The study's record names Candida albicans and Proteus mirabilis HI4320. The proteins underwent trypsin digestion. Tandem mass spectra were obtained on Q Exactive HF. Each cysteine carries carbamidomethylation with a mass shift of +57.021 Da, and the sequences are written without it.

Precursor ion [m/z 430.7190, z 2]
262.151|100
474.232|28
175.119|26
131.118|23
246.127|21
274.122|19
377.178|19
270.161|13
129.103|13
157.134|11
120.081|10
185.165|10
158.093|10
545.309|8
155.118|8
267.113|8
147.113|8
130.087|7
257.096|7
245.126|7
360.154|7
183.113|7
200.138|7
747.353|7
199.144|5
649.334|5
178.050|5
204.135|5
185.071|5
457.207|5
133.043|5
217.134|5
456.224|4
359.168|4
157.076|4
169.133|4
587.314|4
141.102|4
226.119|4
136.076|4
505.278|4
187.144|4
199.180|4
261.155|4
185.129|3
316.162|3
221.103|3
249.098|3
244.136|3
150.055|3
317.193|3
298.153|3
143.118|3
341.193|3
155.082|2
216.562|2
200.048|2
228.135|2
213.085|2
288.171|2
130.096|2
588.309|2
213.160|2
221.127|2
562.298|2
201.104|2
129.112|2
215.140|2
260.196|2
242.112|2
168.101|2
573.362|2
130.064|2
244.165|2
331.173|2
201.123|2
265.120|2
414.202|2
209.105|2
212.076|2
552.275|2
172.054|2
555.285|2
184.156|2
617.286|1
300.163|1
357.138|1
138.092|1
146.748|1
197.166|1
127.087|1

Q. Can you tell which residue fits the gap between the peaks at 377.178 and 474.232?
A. Observed difference: 97.054. Matching residue: proline (P). Residue mass: 97.053.

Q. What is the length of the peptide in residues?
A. 7 residues in total.

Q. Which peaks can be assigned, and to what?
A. 175.119 -> y1, 262.151 -> y2, 377.178 -> y3, 474.232 -> y4, 587.314 -> y5, 747.353 -> y6, 274.122 -> b2, 158.093 -> y1-NH3, 245.126 -> y2-NH3, 359.168 -> y3-H2O, 360.154 -> y3-NH3, 456.224 -> y4-H2O, 457.207 -> y4-NH3, 246.127 -> a2, 213.085 -> int. PN(+0.98), 129.112 -> R immonium, 133.043 -> C(cam) immonium

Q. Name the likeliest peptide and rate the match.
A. ICLPN(+0.98)SR (confident)

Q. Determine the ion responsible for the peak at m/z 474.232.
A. m/z 474.232 = y4; the last 4 residues (PNSR), charge 1+.

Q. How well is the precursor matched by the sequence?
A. Since the calculated m/z is 430.7184, the error works out to +1.5 ppm.

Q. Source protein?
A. ATP-dependent Clp protease proteolytic subunit (clpP, B4EU53, Proteus mirabilis), residues 126 to 132.

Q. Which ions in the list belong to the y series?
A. y1, y2, y3, y4, y5 and y6.